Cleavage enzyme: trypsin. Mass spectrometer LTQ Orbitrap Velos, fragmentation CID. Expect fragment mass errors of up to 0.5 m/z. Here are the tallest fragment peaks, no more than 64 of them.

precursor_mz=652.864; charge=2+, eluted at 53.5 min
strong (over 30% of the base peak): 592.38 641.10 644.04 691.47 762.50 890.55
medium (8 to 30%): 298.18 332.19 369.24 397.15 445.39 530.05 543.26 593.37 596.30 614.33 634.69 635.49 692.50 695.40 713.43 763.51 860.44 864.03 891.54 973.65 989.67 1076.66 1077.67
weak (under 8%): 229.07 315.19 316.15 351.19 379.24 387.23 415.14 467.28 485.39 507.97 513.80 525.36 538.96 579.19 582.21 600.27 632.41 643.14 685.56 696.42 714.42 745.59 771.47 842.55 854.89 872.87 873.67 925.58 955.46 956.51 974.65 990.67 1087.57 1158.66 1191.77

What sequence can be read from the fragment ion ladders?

Precursor: m/z 652.864; charge: 2+; neutral mass: 1303.713 Da.

y series (read from the C-terminus; start 19.018, water plus a proton):
y 332.19: +313.17 = an unread stretch
y 445.39: +113.20 = L/I
y 592.38: +146.99 = F
y 691.47: +99.09 = V
y 762.50: +71.03 = A
y 890.55: +128.05 = K/Q
y 989.67: +99.12 = V
y 1076.66: +86.99 = S
y 1191.77: +115.11 = D
Remaining mass between the last y ion and MH+: 112.95 = L/I

Starting from a proton (1.007), the b series reads from the N-terminus:
b2 229.07: +228.06 = maybe D + L/I, or E + V, or M + P, or N + N; order not shown
b3 316.15: +87.08 = S
b4 415.14: +98.99 = V
b5 543.26: +128.12 = K/Q
b6 614.33: +71.07 = A
b7 713.43: +99.10 = V
b8 860.44: +147.01 = F
b9 973.65: +113.21 = L/I
b10 1087.57: +113.92 = N
b11 1158.66: +71.09 = A
Last b -> MH+ - H2O (whole peptide): 128.05 = K/Q

Answer: the peptide is LDSVQAVFLNAK, with calculated mass 1303.714 Da. Telling L from I or K from Q takes more than these masses.

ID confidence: confident
Assigned peaks: y8 (890.55), y5 (592.38), y7 (762.50), y6 (691.47), parent-18^2 (644.04), y4 (445.39), y8 iso1 (891.54), b7 (713.43), y10 (1076.66), b4-18 (397.15), b6 (614.33), y3 (332.19), y10-18^2 (530.05), b7-18 (695.40), y7 iso1 (763.51), b9 (973.65), b5 (543.26), b8 (860.44), b6-18 (596.30), y5 iso1 (593.37), y9 (989.67), b3-18 (298.18), y6 iso1 (692.50), y10 iso1 (1077.67), b7 iso1 (714.42), b3 (316.15), b5-18 (525.36), b10 (1087.57), y10^2 (538.96), b8-18 (842.55), y3-17 (315.19), b4 (415.14), b2 (229.07), a4 (387.23), b11 (1158.66), b9 iso1 (974.65), y11 (1191.77), y9 iso1 (990.67)